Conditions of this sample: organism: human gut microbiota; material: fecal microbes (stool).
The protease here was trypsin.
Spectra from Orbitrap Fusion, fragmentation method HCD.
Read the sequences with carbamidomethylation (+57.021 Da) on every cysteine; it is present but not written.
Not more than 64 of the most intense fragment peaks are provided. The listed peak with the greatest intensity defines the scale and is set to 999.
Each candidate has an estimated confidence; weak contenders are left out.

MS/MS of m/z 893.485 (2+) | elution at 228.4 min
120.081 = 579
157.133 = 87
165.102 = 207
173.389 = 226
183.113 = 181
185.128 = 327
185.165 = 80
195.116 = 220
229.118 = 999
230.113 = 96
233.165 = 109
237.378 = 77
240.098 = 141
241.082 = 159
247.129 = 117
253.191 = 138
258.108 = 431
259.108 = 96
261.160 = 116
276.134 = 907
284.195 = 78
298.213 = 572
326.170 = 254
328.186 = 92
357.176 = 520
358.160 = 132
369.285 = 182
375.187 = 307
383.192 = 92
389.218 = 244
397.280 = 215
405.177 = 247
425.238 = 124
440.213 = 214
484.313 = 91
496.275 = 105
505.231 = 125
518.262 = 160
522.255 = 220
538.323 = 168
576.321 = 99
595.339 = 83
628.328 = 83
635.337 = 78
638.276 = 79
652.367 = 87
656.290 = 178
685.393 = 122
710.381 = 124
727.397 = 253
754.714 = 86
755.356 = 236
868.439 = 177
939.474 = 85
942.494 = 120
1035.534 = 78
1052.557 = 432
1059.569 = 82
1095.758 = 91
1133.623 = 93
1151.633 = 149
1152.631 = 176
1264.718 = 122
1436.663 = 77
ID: LALVSENPLDVLFQEV (99%)
Mods: none
Molecular formula: C82H132N18O26
Monoisotopic mass: 1784.9560 Da
Matched intensity: 76%
Measured neutral mass: 1784.955 Da
Stretches of unproven order: L1-A2, E6-N7, P8-D10, E15-V16
What each peak is:
| m/z | ion |
|---|---|
| 247.13 | y2 +EV |
| 375.19 | y3 +Q |
| 522.26 | y4 +F |
| 635.34 | y5 +L |
| 1059.57 | y9 |
| 185.13 | b2 +LA |
| 298.21 | b3 +L |
| 397.28 | b4 +V |
| 484.31 | b5 +S |
| 727.40 | b7 +EN |
| 1052.56 | b10 +PLD |
| 1151.63 | b11 +V |
| 1264.72 | b12 +L |
| 229.12 | y2-H2O |
| 357.18 | y3-H2O |
| 358.16 | y3-NH3 |
| 505.23 | y4-NH3 |
| 595.34 | b6-H2O |
| 710.38 | b7-NH3 |
| 1035.53 | b10-NH3 |
| 1133.62 | b11-H2O |
| 157.13 | a2 |
| 369.29 | a4 |
| 230.11 | QE-CO internal |
| 233.17 | LF-CO internal |
| 240.10 | QE-H2O internal |
| 258.11 | QE internal |
| 261.16 | LF internal |
| 276.13 | FQ internal |
| 284.20 | ALV internal |
| 326.17 | PLD internal |
| 328.19 | LDV internal |
| 389.22 | LFQ internal |
| 405.18 | FQE internal |
| 425.24 | PLDV internal |
| 440.21 | NPLD internal |
| 518.26 | LFQE internal |
| 538.32 | PLDVL internal |
| 685.39 | PLDVLF internal |
| 120.08 | immonium F |
| 1152.63 | b11 13C |